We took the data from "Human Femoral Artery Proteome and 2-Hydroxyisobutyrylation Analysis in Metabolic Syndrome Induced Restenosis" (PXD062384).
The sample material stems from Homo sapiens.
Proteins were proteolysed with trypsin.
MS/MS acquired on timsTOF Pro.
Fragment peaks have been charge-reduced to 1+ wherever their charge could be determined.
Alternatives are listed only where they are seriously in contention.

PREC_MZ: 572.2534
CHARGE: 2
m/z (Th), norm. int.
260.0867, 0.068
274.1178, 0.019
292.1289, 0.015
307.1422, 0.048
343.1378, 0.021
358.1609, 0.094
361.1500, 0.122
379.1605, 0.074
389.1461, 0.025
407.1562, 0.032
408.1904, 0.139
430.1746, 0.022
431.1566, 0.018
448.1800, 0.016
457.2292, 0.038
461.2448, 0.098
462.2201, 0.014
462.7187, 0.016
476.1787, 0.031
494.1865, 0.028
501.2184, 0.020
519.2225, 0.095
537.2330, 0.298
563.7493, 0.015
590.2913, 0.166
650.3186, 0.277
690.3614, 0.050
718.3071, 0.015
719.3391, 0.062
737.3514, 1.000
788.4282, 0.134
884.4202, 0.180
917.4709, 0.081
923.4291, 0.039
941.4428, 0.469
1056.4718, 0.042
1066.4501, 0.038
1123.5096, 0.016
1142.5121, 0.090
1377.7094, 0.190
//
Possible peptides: {"SDGFSIETC[+57.0215]K": "high, 99%"}
Mods: carbamidomethylation on C9 | Precursor error: +0.7 ppm | Intensity explained: 71% | Bond coverage: 8 of 9 | Taxon: Homo sapiens | Neutral mass: 1142.492 Da
Peaks accounted for: 260.0867: b3, 274.1178: GFS-H2O internal, 292.1289: GFS internal, 307.1422: y2, 379.1605: a4, 389.1461: b4-H2O, 407.1562: b4, 408.1904: y3, 462.2201: y8-H2O²⁺, 462.7187: y8-H2O²⁺+i, 476.1787: b5-H2O, 494.1865: b5, 519.2225: y4-H2O, 537.2330: y4, 650.3186: y5, 718.3071: b7-H2O, 719.3391: y6-H2O, 737.3514: y6, 884.4202: y7, 923.4291: y8-H2O, 941.4428: y8, 1056.4718: y9